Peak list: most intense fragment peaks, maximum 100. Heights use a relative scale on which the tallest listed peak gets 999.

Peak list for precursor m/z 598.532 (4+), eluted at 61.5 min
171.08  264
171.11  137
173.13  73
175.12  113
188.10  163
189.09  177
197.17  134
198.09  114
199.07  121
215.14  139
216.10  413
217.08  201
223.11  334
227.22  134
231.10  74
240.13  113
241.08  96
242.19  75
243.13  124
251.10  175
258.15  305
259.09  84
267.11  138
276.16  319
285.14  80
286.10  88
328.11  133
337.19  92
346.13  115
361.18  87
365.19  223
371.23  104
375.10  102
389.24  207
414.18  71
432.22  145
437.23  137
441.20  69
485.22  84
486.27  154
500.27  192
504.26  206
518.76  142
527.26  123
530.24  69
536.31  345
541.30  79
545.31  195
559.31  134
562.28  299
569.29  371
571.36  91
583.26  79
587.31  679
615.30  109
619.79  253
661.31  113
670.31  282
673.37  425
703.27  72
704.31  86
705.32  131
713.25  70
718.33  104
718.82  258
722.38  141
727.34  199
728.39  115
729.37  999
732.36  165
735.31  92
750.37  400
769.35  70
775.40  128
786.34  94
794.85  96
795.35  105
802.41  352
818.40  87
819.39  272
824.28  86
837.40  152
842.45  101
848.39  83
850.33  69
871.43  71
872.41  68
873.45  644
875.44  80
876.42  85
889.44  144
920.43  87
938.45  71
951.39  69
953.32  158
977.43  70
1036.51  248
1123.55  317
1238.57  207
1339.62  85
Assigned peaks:
276.16: y2 +EK
389.24: y3 +I
536.31: y4 +F
673.37: y5 +H
337.19: y5 2+
802.41: y6 +E
873.45: y7 +A
437.23: y7 2+
1036.51: y8 +Y
518.76: y8 2+
1123.55: y9 +S
562.28: y9 2+
1238.57: y10 +D
619.79: y10 2+
1339.62: y11 +T
670.31: y11 2+
727.34: y12 2+ +N
242.19: b2 +KI
371.23: b3 +E
500.27: b4 +E
587.31: b5 +S
750.37: b6 +Y
837.40: b7 +S
938.45: b8 +T
795.35: b14 2+
258.15: y2-H2O
661.31: y11-H2O 2+
718.33: y12-H2O 2+
718.82: y12-NH3 2+
769.35: y13-NH3 2+
569.29: b5-H2O
732.36: b6-H2O
819.39: b7-H2O
920.43: b8-H2O
786.34: b14-H2O 2+
559.31: a5
722.38: a6
171.08: internal ST-H2O
188.10: internal TN-CO
189.09: internal ST
198.09: internal TN-H2O
199.07: internal ES-H2O
215.14: internal IE-CO
216.10: internal TN
217.08: internal ES
223.11: internal SY-CO
231.10: internal EE-CO
241.08: internal EE-H2O
243.13: internal IE
251.10: internal SY
259.09: internal EE
267.11: internal EH
285.14: internal HF
328.11: internal EES-H2O
346.13: internal EES
414.18: internal EHF
485.22: internal AEHF
527.26: internal EHFI
Shortlist:
1. KIEESYSTNTDSYAEHFIEK (confidence 0.99)
Modifications: none; Organism: Danio rerio; Precursor neutral mass: 2390.099 Da

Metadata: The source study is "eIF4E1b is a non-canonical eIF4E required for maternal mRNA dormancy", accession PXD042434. Species: Danio rerio. Cleavage enzyme: trypsin. The fragments were produced by HCD.